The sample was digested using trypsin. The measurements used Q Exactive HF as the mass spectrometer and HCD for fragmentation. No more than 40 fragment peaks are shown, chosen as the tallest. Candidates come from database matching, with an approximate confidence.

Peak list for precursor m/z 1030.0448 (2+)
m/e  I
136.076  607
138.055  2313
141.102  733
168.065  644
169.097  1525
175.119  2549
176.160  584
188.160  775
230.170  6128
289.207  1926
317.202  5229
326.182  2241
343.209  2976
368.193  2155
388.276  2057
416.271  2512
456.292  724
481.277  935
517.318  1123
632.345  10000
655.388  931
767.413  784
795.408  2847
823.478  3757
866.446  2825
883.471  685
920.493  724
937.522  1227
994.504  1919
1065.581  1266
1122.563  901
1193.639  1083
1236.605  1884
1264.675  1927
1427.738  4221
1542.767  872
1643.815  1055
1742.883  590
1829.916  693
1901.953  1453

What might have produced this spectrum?
(tmt)-SVTDYAQQNPAAQIPAR
Reliability: 0.99

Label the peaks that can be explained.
{"imm(Y)": 136.076, "internal PA-CO": 141.102, "internal PA": 169.097, "y1+": 175.119, "intact tag": 230.170, "a1+": 289.207, "b1+": 317.202, "y3-NH3+": 326.182, "y3+": 343.209, "internal PAAQ": 368.193, "a2+": 388.276, "b2+": 416.271, "y4+": 456.292, "internal PAAQI": 481.277, "b3+": 517.318, "b4+": 632.345, "y6+": 655.388, "a5+": 767.413, "b5+": 795.408, "y8+": 823.478, "b6+": 866.446, "y9-NH3+": 920.493, "y9+": 937.522, "b7+": 994.504, "y10+": 1065.581, "b8+": 1122.563, "y11+": 1193.639, "b9+": 1236.605, "y12+": 1264.675, "y13+": 1427.738, "y14+": 1542.767, "y15+": 1643.815, "y16+": 1742.883}